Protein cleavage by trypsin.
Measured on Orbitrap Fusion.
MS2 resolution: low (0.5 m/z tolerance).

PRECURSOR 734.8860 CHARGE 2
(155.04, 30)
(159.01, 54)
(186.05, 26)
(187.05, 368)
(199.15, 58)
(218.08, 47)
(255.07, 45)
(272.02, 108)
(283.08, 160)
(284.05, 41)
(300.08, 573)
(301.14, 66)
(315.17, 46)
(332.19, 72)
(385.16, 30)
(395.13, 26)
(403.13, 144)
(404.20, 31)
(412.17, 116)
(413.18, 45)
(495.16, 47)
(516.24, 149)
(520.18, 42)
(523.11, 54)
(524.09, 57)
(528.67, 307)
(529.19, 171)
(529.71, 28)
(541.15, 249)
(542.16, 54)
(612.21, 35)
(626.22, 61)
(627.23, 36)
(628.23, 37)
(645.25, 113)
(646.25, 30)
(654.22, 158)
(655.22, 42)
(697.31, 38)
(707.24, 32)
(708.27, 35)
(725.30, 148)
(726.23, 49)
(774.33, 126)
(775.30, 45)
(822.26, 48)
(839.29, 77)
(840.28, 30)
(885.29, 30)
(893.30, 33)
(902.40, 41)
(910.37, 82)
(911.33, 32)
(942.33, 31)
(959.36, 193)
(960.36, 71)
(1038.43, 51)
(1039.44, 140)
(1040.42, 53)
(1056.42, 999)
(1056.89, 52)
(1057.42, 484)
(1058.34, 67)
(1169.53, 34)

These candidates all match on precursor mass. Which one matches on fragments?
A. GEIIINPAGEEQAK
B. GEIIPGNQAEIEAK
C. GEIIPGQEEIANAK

C (GEIIPGQEEIANAK). Looking at matched b and y ions, we get 7 for A, 10 for B and 14 for C.

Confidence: confident
Identified fragments:
218.08: y2
332.19: y3
403.13: y4
516.24: y5
645.25: y6
774.33: y7
902.40: y8
959.36: y9
1056.42: y10
528.67: y10++
1169.53: y11
187.05: b2
300.08: b3
413.18: b4
315.17: y3-NH3
628.23: y6-NH3
885.29: y8-NH3
942.33: y9-NH3
1039.44: y10-NH3
283.08: b3-NH3
395.13: b4-H2O
159.01: a2
272.02: a3
404.20: y4 isotope
646.25: y6 isotope
775.30: y7 isotope
960.36: y9 isotope
1040.42: y10-NH3 isotope